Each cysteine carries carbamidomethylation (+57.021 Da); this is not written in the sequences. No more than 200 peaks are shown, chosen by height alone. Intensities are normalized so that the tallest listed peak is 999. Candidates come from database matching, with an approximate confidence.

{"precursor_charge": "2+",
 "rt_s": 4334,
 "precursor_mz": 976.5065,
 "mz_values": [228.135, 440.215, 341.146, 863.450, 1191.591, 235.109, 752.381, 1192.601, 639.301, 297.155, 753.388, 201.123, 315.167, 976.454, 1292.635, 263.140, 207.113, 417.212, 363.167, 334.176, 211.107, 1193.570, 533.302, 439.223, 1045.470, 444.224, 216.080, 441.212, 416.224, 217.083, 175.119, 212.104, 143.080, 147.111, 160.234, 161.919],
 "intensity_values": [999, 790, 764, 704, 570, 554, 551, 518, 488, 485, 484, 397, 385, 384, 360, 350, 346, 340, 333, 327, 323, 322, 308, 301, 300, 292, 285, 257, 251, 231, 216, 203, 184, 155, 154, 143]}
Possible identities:
- VQSFVVTPNEVLAEYEK, 99%
Molecular formula: C89H138N20O29
Precursor mass error: +2.3 ppm
Backbone bonds with an ion: 8 of 16
Protein: Isoflavone reductase P3 (MMYC01_207410, A0A175VYV8)
Protein positions: 223-239
Order not shown by the fragments: V1-Q2, F4-V6, P8-V11, A13-E14, Y15-E16
Ions assigned:
147.111	y1
439.223	y3
639.301	y5
752.381	y6
1191.591	y10
1292.635	y11
228.135	b2
315.167	b3
211.107	b2-NH3
297.155	b3-H2O
444.224	b4-H2O
334.176	internal SFV
341.146	internal PNE
363.167	internal QSF
440.215	internal PNEV
753.388	y6 isotope
1192.601	y10 isotope

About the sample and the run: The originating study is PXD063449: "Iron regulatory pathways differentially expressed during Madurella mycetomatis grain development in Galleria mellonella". Organism of origin: Madurella mycetomatis. Recorded for this sample: strain: MM55; material: mycelia; treatment: iron limitation; time: 7 days; medium: iron-deplete yeast nitrogen base with glucose and glutamine, pH 6.5; extract: SDS lysate, FASP tryptic digest. Enzyme used for proteolysis: trypsin. Instrument = Q Exactive; fragmentation = HCD.